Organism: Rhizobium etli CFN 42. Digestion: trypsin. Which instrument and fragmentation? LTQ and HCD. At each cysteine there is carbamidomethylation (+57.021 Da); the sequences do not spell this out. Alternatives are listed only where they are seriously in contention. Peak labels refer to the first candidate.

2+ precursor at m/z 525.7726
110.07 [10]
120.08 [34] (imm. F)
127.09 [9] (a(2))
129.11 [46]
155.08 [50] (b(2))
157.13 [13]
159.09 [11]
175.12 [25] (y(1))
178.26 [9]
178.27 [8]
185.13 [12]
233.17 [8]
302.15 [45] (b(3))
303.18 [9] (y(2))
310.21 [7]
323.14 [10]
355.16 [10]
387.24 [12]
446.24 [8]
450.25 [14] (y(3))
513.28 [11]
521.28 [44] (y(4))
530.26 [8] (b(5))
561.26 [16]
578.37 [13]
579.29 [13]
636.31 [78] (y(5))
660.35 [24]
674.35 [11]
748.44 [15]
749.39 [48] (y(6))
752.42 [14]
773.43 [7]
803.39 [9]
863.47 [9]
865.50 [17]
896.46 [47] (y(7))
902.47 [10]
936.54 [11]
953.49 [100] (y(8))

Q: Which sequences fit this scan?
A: PGFIDAFQR
Probability: 99%

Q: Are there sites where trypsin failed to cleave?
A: Zero missed sites.

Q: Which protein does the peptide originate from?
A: 7-cyano-7-deazaguanine synthase (queC, Q2K3X0), residues 134 to 142.